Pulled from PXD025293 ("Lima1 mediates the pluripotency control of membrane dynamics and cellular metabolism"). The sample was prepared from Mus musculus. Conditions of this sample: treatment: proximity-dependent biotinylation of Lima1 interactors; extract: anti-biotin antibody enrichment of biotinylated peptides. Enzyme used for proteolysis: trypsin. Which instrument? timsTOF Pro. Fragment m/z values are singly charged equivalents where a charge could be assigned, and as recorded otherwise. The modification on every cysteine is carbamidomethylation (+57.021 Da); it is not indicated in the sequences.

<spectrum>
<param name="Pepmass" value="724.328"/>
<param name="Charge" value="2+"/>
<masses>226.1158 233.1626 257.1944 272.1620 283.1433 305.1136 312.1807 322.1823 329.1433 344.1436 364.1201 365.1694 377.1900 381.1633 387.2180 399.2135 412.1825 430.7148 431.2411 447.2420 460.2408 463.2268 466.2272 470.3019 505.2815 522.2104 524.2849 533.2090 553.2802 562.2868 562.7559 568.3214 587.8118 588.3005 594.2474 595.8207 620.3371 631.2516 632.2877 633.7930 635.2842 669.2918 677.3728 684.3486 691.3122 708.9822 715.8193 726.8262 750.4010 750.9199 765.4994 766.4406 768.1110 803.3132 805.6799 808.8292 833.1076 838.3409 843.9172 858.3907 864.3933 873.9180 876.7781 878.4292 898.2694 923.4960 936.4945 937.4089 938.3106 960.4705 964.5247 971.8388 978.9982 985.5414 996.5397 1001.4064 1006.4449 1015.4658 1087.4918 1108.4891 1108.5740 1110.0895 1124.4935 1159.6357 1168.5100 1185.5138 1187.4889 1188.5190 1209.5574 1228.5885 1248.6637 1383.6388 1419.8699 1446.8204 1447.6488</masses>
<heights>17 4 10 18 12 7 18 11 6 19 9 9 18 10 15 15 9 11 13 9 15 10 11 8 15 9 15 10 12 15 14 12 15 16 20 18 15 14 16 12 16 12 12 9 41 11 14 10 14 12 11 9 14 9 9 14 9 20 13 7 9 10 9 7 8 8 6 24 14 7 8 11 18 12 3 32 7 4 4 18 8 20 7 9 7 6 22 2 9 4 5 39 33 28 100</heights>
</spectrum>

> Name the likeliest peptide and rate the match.
* FIWYM[Oxidation]EYSHR (0.99)

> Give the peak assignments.
ion	m/z
a2	233.16
y2	312.18
y3	399.21
b3	447.24
y8++	594.25
y5	691.31
p-NH3++	715.82
y6	838.34
y7-CH4SO	937.41
y7	1001.41
y8	1187.49
p	1447.65

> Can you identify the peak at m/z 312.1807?
Assignment for m/z 312.1807: y2, i.e. the last 2 residues (HR), charge 1+.

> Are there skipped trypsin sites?
None.

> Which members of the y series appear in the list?
y2, y3, y5, y6, y7 and y8.